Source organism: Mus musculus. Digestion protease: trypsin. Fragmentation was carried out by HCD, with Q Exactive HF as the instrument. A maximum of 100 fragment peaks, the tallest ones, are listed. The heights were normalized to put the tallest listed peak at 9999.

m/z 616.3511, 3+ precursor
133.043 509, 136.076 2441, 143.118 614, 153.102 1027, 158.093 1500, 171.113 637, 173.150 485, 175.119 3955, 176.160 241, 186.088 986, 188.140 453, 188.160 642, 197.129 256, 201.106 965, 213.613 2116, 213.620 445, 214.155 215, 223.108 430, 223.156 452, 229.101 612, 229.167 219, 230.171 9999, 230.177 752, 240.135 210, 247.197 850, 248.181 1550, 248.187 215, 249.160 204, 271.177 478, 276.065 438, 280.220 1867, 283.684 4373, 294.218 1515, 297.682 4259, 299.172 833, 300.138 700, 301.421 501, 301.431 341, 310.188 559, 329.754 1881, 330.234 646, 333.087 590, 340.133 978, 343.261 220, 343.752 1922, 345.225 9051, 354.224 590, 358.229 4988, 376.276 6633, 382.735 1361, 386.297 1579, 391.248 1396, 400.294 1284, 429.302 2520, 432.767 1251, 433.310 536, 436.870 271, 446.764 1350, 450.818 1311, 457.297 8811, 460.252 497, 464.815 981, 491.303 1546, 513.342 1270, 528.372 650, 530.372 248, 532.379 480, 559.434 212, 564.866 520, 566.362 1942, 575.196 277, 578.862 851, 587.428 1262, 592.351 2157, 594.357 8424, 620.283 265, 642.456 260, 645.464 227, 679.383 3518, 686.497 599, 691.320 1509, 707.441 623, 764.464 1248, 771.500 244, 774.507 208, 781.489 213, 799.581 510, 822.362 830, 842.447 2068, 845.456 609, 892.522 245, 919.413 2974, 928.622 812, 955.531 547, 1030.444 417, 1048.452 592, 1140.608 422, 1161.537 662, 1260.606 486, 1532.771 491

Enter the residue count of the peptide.
The peptide is 12 residues long.

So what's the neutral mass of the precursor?
1846.031 Da, calculated as (m/z − 1.00728) × 3.

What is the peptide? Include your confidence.
[TMT6plex]-K[TMT6plex]VIEPMAC[Carbamidomethyl]DGLR
Assignment confidence: secure, 99%

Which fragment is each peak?
y1 at 175.119, y3 at 345.225, y4 at 460.252, y5 at 620.283, y6 at 691.320, y7 at 822.362, y8 at 919.413, y9 at 1048.452, y10 at 1161.537, y11 at 1260.606, b1 at 587.428, b1++ at 294.218, b2 at 686.497, b2++ at 343.752, b3 at 799.581, b3++ at 400.294, b4 at 928.622, b4++ at 464.815, b5++ at 513.342, b6++ at 578.862, y1-NH3 at 158.093, y2-NH3 at 271.177, y9-H2O at 1030.444, a1 at 559.434, int(PMA) at 300.138, int(C[Carbamidomethyl]DG) at 333.087, int(PMAC[Carbamidomethyl]D) at 575.196, immonium C(cam) at 133.043, intact tag at 230.171
Probably co-isolated: [TMT6plex]-QVHIGQLYSTDK[TMT6plex] (3+), giving y1 at 376.276, b2 at 457.297, y2 at 491.303, y3 at 592.351, b3 at 594.357, y4 at 679.383, b4 at 707.441, b5 at 764.464, y5 at 842.447, b6 at 892.522, y6 at 955.531, y8 at 1140.608